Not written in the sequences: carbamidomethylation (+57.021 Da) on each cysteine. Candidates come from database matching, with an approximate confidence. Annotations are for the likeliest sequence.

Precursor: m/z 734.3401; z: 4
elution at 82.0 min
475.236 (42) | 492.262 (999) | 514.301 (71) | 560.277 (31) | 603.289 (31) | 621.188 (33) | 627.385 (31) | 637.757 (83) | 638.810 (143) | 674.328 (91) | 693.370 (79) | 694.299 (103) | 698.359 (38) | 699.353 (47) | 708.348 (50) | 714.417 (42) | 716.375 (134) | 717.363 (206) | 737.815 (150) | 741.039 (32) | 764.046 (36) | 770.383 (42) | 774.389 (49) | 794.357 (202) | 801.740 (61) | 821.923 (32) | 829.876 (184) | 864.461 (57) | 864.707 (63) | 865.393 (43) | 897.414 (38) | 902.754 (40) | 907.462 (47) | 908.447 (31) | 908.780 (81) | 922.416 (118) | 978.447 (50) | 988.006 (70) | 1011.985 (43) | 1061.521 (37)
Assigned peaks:
637.76	y11++
694.30	y12++
737.82	y13++
794.36	y14++
829.88	y15++
865.39	y16++
922.42	y17++
902.75	y25+++
978.45	b9
Best hit: VEAYGTLDELNAALSLCACAAADENHR, 90%
Formula: C121H192N36O45S2 | Monoisotopic mass: 2933.3284 Da | Share of listed intensity explained: 26% | Bond coverage: 9 of 26

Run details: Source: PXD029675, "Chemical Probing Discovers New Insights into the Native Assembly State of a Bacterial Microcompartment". Origin (species): Salmonella enterica subsp. enterica serovar Typhimurium str. LT2. Digest: trypsin. Acquisition: CID on Orbitrap Fusion Lumos.